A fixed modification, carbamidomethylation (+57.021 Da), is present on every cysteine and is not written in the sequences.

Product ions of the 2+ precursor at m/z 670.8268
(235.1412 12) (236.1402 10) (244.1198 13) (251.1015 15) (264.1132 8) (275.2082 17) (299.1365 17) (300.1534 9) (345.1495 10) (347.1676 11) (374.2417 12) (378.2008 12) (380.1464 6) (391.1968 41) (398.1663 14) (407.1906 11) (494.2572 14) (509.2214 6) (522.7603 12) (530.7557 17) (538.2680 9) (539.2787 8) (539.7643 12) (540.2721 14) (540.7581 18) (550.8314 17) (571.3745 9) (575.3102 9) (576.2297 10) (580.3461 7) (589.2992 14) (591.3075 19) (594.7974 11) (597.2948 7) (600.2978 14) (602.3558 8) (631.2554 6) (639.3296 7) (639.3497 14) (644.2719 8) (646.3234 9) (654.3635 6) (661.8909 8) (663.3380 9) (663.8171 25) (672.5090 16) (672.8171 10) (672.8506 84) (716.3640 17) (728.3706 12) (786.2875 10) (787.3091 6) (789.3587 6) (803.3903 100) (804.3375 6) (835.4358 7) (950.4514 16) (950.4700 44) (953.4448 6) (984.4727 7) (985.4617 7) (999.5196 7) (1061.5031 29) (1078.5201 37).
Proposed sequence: YVQFSYYDKK
Probability correct: 99%
Alternative assignments: none
Formula: C65H89N13O18
Calculated mass: 1339.6449 Da
Precursor mass error: -4.3 ppm
Cleavages seen: 6 of 9
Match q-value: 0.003
Species: Flavobacterium johnsoniae
Residues whose order the peaks leave open: Y6-D8
Fragment annotation:
(235.1412 12)[a2] (236.1402 10)[?] (244.1198 13)[?] (251.1015 15)[?] (264.1132 8)[?] (275.2082 17)[y2] (299.1365 17)[?] (300.1534 9)[?] (345.1495 10)[?] (347.1676 11)[?] (374.2417 12)[?] (378.2008 12)[?] (380.1464 6)[?] (391.1968 41)[b3] (398.1663 14)[?] (407.1906 11)[internal YDK] (494.2572 14)[?] (509.2214 6)[?] (522.7603 12)[?] (530.7557 17)[y8-H2O++] (538.2680 9)[b4] (539.2787 8)[?] (539.7643 12)[y8++] (540.2721 14)[?] (540.7581 18)[?] (550.8314 17)[?] (571.3745 9)[?] (575.3102 9)[?] (576.2297 10)[?] (580.3461 7)[?] (589.2992 14)[y9++] (591.3075 19)[?] (594.7974 11)[?] (597.2948 7)[?] (600.2978 14)[?] (602.3558 8)[?] (631.2554 6)[?] (639.3296 7)[?] (639.3497 14)[?] (644.2719 8)[?] (646.3234 9)[?] (654.3635 6)[?] (661.8909 8)[?] (663.3380 9)[?] (663.8171 25)[?] (672.5090 16)[?] (672.8171 10)[?] (672.8506 84)[?] (716.3640 17)[y5] (728.3706 12)[?] (786.2875 10)[?] (787.3091 6)[?] (789.3587 6)[?] (803.3903 100)[y6] (804.3375 6)[?] (835.4358 7)[?] (950.4514 16)[?] (950.4700 44)[y7] (953.4448 6)[?] (984.4727 7)[?] (985.4617 7)[?] (999.5196 7)[?] (1061.5031 29)[y8-NH3] (1078.5201 37)[y8].

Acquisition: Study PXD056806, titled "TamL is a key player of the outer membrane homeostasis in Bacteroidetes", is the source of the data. Organism: Flavobacterium johnsoniae. Conditions of this sample: medium: CYE medium. Protease for the digest: trypsin. Instrument used: timsTOF Pro.